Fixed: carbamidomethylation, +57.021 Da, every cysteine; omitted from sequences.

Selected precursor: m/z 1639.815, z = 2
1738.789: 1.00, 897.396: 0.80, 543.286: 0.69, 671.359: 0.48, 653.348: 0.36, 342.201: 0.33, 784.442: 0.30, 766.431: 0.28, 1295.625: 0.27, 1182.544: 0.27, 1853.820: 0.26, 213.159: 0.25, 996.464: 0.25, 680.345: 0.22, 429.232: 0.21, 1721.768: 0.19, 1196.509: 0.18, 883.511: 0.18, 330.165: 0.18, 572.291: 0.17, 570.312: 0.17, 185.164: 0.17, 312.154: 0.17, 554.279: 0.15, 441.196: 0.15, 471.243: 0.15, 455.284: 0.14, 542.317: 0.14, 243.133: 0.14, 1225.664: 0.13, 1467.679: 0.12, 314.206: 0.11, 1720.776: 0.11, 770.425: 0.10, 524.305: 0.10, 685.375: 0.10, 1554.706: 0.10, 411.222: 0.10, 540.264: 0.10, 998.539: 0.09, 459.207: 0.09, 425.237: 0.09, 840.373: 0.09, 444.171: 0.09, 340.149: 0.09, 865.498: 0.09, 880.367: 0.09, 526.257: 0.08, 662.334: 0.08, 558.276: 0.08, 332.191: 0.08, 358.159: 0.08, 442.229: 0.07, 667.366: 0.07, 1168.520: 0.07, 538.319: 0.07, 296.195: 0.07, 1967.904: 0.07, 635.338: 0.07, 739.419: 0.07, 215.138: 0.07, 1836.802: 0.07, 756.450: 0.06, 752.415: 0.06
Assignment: VLELDTLVDNLSIDPSSGDIWVGCHPNGQK
ID confidence: 0.90
Close rivals: -
Modifications: only the fixed ones; Source protein: Serum paraoxonase/arylesterase 2 (PON2, Q15165); Taxon: Homo sapiens
Peak identities:
m/z 1738.789: y16
m/z 897.396: y8
m/z 543.286: y5
m/z 671.359: b6
m/z 653.348: b6-18
m/z 342.201: b3
m/z 784.442: b7
m/z 766.431: b7-18
m/z 1295.625: y11
m/z 1182.544: y10
m/z 1853.820: y17
m/z 213.159: b2
m/z 996.464: y9
m/z 680.345: y6
m/z 429.232: int. DTLV
m/z 1721.768: y16-17
m/z 883.511: b8
m/z 330.165: int. LDT
m/z 570.312: b5
m/z 185.164: a2
m/z 312.154: int. LDT-18
m/z 471.243: int. LELD
m/z 455.284: b4
m/z 542.317: a5
m/z 243.133: int. LE
m/z 1225.664: b11
m/z 1467.679: y13
m/z 314.206: a3
m/z 1720.776: y16-18
m/z 1554.706: y14
m/z 998.539: b9
m/z 459.207: int. ELDT
m/z 840.373: y7
m/z 444.171: int. PSSGD
m/z 340.149: int. ELD-18
m/z 865.498: b8-18
m/z 880.367: y8-17
m/z 526.257: y5-17
m/z 332.191: y3
m/z 358.159: int. ELD
m/z 442.229: int. LVDN
m/z 215.138: int. TL
m/z 1836.802: y17-17
m/z 756.450: a7

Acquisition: The analysed material came from Homo sapiens. Sample details: clinical group: histologically normal; time: fetal; material: liver; extract: basic reversed-phase peptide fractionation; method: basic reversed-phase fractionation, LTQ Orbitrap Elite; fraction: 01. Digestion protease: trypsin. Fragmentation technique: HCD.